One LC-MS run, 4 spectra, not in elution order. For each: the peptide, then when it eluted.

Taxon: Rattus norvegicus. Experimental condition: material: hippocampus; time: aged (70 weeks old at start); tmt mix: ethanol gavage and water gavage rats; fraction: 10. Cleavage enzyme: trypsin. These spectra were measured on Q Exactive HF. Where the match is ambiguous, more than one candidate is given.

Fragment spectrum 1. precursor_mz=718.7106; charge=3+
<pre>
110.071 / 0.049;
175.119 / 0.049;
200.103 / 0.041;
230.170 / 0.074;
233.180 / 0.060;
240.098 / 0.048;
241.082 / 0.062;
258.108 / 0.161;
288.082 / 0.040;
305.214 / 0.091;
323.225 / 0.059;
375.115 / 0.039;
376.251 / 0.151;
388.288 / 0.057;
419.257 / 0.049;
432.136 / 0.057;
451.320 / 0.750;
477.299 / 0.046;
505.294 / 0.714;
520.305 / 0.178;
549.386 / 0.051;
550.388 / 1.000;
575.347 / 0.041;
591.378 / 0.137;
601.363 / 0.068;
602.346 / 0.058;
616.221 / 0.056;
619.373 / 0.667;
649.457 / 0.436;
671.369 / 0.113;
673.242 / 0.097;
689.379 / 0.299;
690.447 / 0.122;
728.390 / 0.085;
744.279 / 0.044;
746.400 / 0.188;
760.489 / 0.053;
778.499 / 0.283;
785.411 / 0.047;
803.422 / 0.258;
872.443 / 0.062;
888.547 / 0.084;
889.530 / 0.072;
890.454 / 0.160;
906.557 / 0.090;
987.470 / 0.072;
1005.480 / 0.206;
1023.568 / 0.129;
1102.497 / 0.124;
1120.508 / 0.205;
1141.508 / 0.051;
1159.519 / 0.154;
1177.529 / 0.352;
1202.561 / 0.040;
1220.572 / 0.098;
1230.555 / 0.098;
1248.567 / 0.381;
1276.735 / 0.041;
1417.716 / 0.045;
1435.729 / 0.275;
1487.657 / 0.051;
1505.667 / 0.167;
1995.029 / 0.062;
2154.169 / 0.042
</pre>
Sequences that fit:
* (+304.21)-AEPSGGSDN(+0.98)GAQEVVK(+304.21) (99%)
Assigned peaks:
<pre>
110.071 / 0.049 = ?;
175.119 / 0.049 = ?;
200.103 / 0.041 = internal AQ;
230.170 / 0.074 = ?;
233.180 / 0.060 = ?;
240.098 / 0.048 = internal QE-H2O;
241.082 / 0.062 = ?;
258.108 / 0.161 = internal QE;
288.082 / 0.040 = internal DN(+0.98)G;
305.214 / 0.091 = intact tag;
323.225 / 0.059 = ?;
375.115 / 0.039 = internal GSDN(+0.98);
376.251 / 0.151 = b(1);
388.288 / 0.057 = ?;
419.257 / 0.049 = ?;
432.136 / 0.057 = ?;
451.320 / 0.750 = y(1);
477.299 / 0.046 = a(2);
505.294 / 0.714 = b(2);
520.305 / 0.178 = ?;
549.386 / 0.051 = ?;
550.388 / 1.000 = y(2);
575.347 / 0.041 = ?;
591.378 / 0.137 = ?;
601.363 / 0.068 = ?;
602.346 / 0.058 = b(3);
616.221 / 0.056 = ?;
619.373 / 0.667 = ?;
649.457 / 0.436 = y(3);
671.369 / 0.113 = b(4)-H2O;
673.242 / 0.097 = ?;
689.379 / 0.299 = b(4);
690.447 / 0.122 = ?;
728.390 / 0.085 = b(5)-H2O;
744.279 / 0.044 = ?;
746.400 / 0.188 = b(5);
760.489 / 0.053 = y(4)-H2O;
778.499 / 0.283 = y(4);
785.411 / 0.047 = b(6)-H2O;
803.422 / 0.258 = b(6);
872.443 / 0.062 = b(7)-H2O;
888.547 / 0.084 = y(5)-H2O;
889.530 / 0.072 = y(5)-NH3;
890.454 / 0.160 = b(7);
906.557 / 0.090 = y(5);
987.470 / 0.072 = b(8)-H2O;
1005.480 / 0.206 = b(8);
1023.568 / 0.129 = ?;
1102.497 / 0.124 = b(9)-H2O;
1120.508 / 0.205 = b(9);
1141.508 / 0.051 = ?;
1159.519 / 0.154 = b(10)-H2O;
1177.529 / 0.352 = b(10);
1202.561 / 0.040 = ?;
1220.572 / 0.098 = a(11);
1230.555 / 0.098 = b(11)-H2O;
1248.567 / 0.381 = b(11);
1276.735 / 0.041 = ?;
1417.716 / 0.045 = ?;
1435.729 / 0.275 = ?;
1487.657 / 0.051 = b(13)-H2O;
1505.667 / 0.167 = b(13);
1995.029 / 0.062 = ?;
2154.169 / 0.042 = ?
</pre>
Elution time: 43.0 minutes

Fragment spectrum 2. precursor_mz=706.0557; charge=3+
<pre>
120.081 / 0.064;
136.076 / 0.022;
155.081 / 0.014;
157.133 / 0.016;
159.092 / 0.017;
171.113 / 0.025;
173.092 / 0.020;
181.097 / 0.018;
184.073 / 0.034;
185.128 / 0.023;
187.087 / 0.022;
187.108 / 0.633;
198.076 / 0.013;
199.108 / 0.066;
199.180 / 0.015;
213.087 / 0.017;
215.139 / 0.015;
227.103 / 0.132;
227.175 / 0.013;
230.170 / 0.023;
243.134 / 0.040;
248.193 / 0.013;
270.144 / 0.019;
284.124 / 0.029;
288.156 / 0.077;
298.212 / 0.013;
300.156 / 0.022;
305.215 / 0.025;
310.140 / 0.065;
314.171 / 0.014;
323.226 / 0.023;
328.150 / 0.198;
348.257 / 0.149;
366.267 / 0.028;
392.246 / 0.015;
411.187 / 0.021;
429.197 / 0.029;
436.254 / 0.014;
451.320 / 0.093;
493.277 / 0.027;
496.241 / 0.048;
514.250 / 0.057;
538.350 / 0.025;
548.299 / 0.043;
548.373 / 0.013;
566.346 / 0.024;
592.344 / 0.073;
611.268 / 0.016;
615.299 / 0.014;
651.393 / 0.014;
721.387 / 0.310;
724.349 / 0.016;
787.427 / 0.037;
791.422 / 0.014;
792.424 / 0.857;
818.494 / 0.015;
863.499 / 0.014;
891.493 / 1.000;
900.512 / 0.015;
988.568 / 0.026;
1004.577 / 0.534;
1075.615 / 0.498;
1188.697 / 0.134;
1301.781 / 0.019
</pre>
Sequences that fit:
* (+304.21)-MGVEAVLALLEATPETPA (99%)
Assigned peaks:
<pre>
120.081 / 0.064 = ?;
136.076 / 0.022 = ?;
155.081 / 0.014 = internal AT-H2O;
157.133 / 0.016 = internal LA-CO;
159.092 / 0.017 = ?;
171.113 / 0.025 = internal AV;
173.092 / 0.020 = internal AT;
181.097 / 0.018 = internal TP-H2O;
184.073 / 0.034 = ?;
185.128 / 0.023 = internal LA;
187.087 / 0.022 = ?;
187.108 / 0.633 = y(2);
198.076 / 0.013 = ?;
199.108 / 0.066 = internal TP;
199.180 / 0.015 = internal LL-CO;
213.087 / 0.017 = ?;
215.139 / 0.015 = internal LE-CO;
227.103 / 0.132 = internal PE;
227.175 / 0.013 = internal LL;
230.170 / 0.023 = ?;
243.134 / 0.040 = internal LE;
248.193 / 0.013 = ?;
270.144 / 0.019 = y(3)-H2O;
284.124 / 0.029 = ?;
288.156 / 0.077 = y(3);
298.212 / 0.013 = internal LAL;
300.156 / 0.022 = internal VEA;
305.215 / 0.025 = intact tag;
310.140 / 0.065 = internal TPE-H2O;
314.171 / 0.014 = internal LEA;
323.226 / 0.023 = ?;
328.150 / 0.198 = internal TPE;
348.257 / 0.149 = ?;
366.267 / 0.028 = ?;
392.246 / 0.015 = ?;
411.187 / 0.021 = ?;
429.197 / 0.029 = internal TPET;
436.254 / 0.014 = b(1);
451.320 / 0.093 = ?;
493.277 / 0.027 = b(2);
496.241 / 0.048 = y(5)-H2O;
514.250 / 0.057 = y(5);
538.350 / 0.025 = ?;
548.299 / 0.043 = ?;
548.373 / 0.013 = ?;
566.346 / 0.024 = ?;
592.344 / 0.073 = b(3);
611.268 / 0.016 = ?;
615.299 / 0.014 = y(6);
651.393 / 0.014 = ?;
721.387 / 0.310 = b(4);
724.349 / 0.016 = ?;
787.427 / 0.037 = ?;
791.422 / 0.014 = ?;
792.424 / 0.857 = b(5);
818.494 / 0.015 = ?;
863.499 / 0.014 = a(6);
891.493 / 1.000 = b(6);
900.512 / 0.015 = ?;
988.568 / 0.026 = ?;
1004.577 / 0.534 = b(7);
1075.615 / 0.498 = b(8);
1188.697 / 0.134 = b(9);
1301.781 / 0.019 = b(10)
</pre>
Elution time: 108.1 minutes

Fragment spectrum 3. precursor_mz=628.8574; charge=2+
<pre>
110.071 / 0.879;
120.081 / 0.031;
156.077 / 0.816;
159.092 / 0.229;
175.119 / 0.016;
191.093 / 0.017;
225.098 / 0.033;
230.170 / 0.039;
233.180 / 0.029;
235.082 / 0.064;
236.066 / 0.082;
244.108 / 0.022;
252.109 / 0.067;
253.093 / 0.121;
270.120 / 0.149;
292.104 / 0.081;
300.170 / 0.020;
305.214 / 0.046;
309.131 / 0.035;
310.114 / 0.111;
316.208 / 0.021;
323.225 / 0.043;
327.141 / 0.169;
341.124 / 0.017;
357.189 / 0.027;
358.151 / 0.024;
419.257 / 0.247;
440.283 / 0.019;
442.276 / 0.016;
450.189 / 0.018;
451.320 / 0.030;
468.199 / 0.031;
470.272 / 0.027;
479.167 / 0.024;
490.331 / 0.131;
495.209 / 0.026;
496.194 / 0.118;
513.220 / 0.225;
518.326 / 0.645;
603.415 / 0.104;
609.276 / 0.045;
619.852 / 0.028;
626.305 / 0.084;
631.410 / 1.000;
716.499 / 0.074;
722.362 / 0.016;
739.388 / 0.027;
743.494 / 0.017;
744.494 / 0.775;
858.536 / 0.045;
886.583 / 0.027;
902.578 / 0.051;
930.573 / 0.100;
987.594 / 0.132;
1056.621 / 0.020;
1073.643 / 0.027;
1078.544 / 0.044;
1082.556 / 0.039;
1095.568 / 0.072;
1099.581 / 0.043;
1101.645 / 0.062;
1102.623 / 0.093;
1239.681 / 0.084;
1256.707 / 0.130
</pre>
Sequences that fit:
* (+304.21)-NVIIWGNH (99%)
Assigned peaks:
<pre>
110.071 / 0.879 = H immonium;
120.081 / 0.031 = ?;
156.077 / 0.816 = y(1);
159.092 / 0.229 = W immonium;
175.119 / 0.016 = ?;
191.093 / 0.017 = ?;
225.098 / 0.033 = ?;
230.170 / 0.039 = ?;
233.180 / 0.029 = ?;
235.082 / 0.064 = ?;
236.066 / 0.082 = ?;
244.108 / 0.022 = internal WG;
252.109 / 0.067 = y(2)-H2O;
253.093 / 0.121 = y(2)-NH3;
270.120 / 0.149 = y(2);
292.104 / 0.081 = ?;
300.170 / 0.020 = internal IW;
305.214 / 0.046 = intact tag;
309.131 / 0.035 = y(3)-H2O;
310.114 / 0.111 = y(3)-NH3;
316.208 / 0.021 = ?;
323.225 / 0.043 = ?;
327.141 / 0.169 = y(3);
341.124 / 0.017 = ?;
357.189 / 0.027 = internal IWG;
358.151 / 0.024 = internal WGN;
419.257 / 0.247 = b(1);
440.283 / 0.019 = ?;
442.276 / 0.016 = ?;
450.189 / 0.018 = ?;
451.320 / 0.030 = ?;
468.199 / 0.031 = ?;
470.272 / 0.027 = ?;
479.167 / 0.024 = ?;
490.331 / 0.131 = a(2);
495.209 / 0.026 = y(4)-H2O;
496.194 / 0.118 = y(4)-NH3;
513.220 / 0.225 = y(4);
518.326 / 0.645 = b(2);
603.415 / 0.104 = a(3);
609.276 / 0.045 = y(5)-NH3;
619.852 / 0.028 = precursor-H2O++;
626.305 / 0.084 = y(5);
631.410 / 1.000 = b(3);
716.499 / 0.074 = a(4);
722.362 / 0.016 = y(6)-NH3;
739.388 / 0.027 = y(6);
743.494 / 0.017 = ?;
744.494 / 0.775 = b(4);
858.536 / 0.045 = ?;
886.583 / 0.027 = ?;
902.578 / 0.051 = a(5);
930.573 / 0.100 = b(5);
987.594 / 0.132 = b(6);
1056.621 / 0.020 = ?;
1073.643 / 0.027 = a(7);
1078.544 / 0.044 = ?;
1082.556 / 0.039 = ?;
1095.568 / 0.072 = ?;
1099.581 / 0.043 = ?;
1101.645 / 0.062 = b(7);
1102.623 / 0.093 = ?;
1239.681 / 0.084 = ?;
1256.707 / 0.130 = precursor
</pre>
Elution time: 65.3 minutes

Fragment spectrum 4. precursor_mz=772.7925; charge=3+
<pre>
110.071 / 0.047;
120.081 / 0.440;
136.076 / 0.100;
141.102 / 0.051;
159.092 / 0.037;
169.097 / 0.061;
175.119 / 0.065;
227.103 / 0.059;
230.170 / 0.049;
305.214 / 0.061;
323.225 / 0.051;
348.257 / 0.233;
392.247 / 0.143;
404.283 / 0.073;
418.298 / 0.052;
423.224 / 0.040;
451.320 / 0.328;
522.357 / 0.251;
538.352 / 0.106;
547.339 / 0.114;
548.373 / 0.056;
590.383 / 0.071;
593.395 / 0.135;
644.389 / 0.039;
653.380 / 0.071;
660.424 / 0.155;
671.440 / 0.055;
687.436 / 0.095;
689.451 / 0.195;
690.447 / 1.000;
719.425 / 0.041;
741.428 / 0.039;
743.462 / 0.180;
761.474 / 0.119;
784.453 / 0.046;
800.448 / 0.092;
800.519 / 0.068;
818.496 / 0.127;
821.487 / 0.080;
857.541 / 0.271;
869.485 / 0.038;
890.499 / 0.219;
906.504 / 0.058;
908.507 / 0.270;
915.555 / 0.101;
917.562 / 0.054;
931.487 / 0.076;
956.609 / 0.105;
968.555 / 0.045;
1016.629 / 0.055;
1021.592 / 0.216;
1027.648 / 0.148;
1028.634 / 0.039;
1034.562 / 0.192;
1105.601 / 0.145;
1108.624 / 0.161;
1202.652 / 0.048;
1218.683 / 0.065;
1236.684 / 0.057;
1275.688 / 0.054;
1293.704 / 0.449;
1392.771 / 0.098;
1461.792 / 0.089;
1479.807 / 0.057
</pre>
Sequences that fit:
* (+304.21)-PTAIIGVAAIAGAFTEQILR (99%)
Assigned peaks:
<pre>
110.071 / 0.047 = ?;
120.081 / 0.440 = F immonium;
136.076 / 0.100 = ?;
141.102 / 0.051 = ?;
159.092 / 0.037 = ?;
169.097 / 0.061 = ?;
175.119 / 0.065 = y(1);
227.103 / 0.059 = ?;
230.170 / 0.049 = ?;
305.214 / 0.061 = intact tag;
323.225 / 0.051 = ?;
348.257 / 0.233 = ?;
392.247 / 0.143 = ?;
404.283 / 0.073 = ?;
418.298 / 0.052 = ?;
423.224 / 0.040 = ?;
451.320 / 0.328 = ?;
522.357 / 0.251 = ?;
538.352 / 0.106 = ?;
547.339 / 0.114 = ?;
548.373 / 0.056 = ?;
590.383 / 0.071 = ?;
593.395 / 0.135 = ?;
644.389 / 0.039 = ?;
653.380 / 0.071 = ?;
660.424 / 0.155 = ?;
671.440 / 0.055 = ?;
687.436 / 0.095 = b(4);
689.451 / 0.195 = ?;
690.447 / 1.000 = ?;
719.425 / 0.041 = ?;
741.428 / 0.039 = y(6)-H2O;
743.462 / 0.180 = ?;
761.474 / 0.119 = ?;
784.453 / 0.046 = ?;
800.448 / 0.092 = ?;
800.519 / 0.068 = b(5);
818.496 / 0.127 = ?;
821.487 / 0.080 = ?;
857.541 / 0.271 = b(6);
869.485 / 0.038 = ?;
890.499 / 0.219 = ?;
906.504 / 0.058 = y(7);
908.507 / 0.270 = ?;
915.555 / 0.101 = ?;
917.562 / 0.054 = ?;
931.487 / 0.076 = ?;
956.609 / 0.105 = b(7);
968.555 / 0.045 = ?;
1016.629 / 0.055 = ?;
1021.592 / 0.216 = ?;
1027.648 / 0.148 = b(8);
1028.634 / 0.039 = ?;
1034.562 / 0.192 = y(9);
1105.601 / 0.145 = y(10);
1108.624 / 0.161 = ?;
1202.652 / 0.048 = ?;
1218.683 / 0.065 = y(11);
1236.684 / 0.057 = ?;
1275.688 / 0.054 = ?;
1293.704 / 0.449 = ?;
1392.771 / 0.098 = ?;
1461.792 / 0.089 = ?;
1479.807 / 0.057 = ?
</pre>
Elution time: 106.9 minutes